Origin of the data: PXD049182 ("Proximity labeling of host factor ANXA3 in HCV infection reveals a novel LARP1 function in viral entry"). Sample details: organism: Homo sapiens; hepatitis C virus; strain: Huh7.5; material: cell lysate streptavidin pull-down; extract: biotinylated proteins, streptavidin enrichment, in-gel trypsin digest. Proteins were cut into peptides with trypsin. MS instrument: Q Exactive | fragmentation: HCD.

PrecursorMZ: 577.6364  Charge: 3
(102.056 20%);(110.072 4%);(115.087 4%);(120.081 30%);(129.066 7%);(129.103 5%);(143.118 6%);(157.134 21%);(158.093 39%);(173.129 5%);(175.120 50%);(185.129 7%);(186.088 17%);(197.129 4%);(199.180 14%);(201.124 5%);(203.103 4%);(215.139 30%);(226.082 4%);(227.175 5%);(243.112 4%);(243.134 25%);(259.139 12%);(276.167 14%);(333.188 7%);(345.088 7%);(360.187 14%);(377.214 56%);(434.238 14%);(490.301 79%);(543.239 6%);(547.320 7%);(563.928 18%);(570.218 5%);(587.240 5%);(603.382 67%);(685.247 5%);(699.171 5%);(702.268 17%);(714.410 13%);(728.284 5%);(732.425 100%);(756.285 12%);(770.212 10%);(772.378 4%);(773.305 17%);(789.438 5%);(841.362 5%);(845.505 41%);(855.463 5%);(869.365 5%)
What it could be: {"(+57.02)-GAGTNEDALIEILTTR": 0.40, "GAGTNE(+57.02)DALIEILTTR": 0.25, "other": 0.35}
Same sequence; the site is what is uncertain.
Ions assigned (top candidate): 102.056: imm E, 129.066: AG internal, 157.134: AL-CO internal, 158.093: a2, 175.120: y1, 185.129: AL internal, 186.088: b2, 197.129: LT-H2O internal, 199.180: LI-CO internal, 203.103: TT internal, 215.139: LT internal, 227.175: LI internal, 243.112: b3, 243.134: IE internal, 259.139: y2-NH3, 276.167: y2, 360.187: y3-NH3, 377.214: y3, 490.301: y4, 570.218: b6-NH3, 587.240: b6, 603.382: y5, 685.247: b7-NH3, 702.268: b7, 714.410: y6-H2O, 732.425: y6, 756.285: b8-NH3, 773.305: b8, 845.505: y7, 869.365: b9-NH3